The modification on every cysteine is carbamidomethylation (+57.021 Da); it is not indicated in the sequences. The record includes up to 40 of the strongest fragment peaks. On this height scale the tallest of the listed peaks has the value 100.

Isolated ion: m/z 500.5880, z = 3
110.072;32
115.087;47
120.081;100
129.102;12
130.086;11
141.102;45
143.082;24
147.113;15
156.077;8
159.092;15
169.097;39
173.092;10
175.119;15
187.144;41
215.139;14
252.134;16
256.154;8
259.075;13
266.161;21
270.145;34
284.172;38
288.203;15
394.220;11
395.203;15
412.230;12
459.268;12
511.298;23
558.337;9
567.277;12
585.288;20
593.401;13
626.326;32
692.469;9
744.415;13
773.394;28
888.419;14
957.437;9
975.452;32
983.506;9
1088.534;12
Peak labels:
147.113  y1 +K
284.172  y2 +H
412.230  y3 +Q
511.298  y4 +V
256.154  y4++
626.326  y5 +D
773.394  y6 +F
888.419  y7 +D
975.452  y8 +S
143.082  b2 +AA
1088.534  b11
129.102  y1-H2O
130.086  y1-NH3
266.161  y2-H2O
394.220  y3-H2O
395.203  y3-NH3
957.437  y8-H2O
115.087  a2
141.102  internal-AP-CO
169.097  internal-AP
173.092  internal-AT
187.144  internal-TL-CO
215.139  internal-TL
252.134  internal-PAT-H2O
270.145  internal-PAT
585.288  internal-PATLSD
110.072  H immonium
120.081  F immonium
Candidate peptides:
* AAPATLSDFDVQHK (near certain)
Precursor error: +0.4 ppm; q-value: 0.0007; Residues whose order the peaks leave open: P3-L6

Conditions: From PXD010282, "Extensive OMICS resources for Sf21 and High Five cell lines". The study covers Spodoptera frugiperda and Trichoplusia ni. Sample details: strain: Sf21; material: cells; extract: tryptic peptides, high pH reversed-phase prefractionated; method: MaxQuant Andromeda peak list, HCD FTMS. Proteolysis: trypsin. Processing: isotope clusters collapsed and converted to charge 1; other peaks left as measured.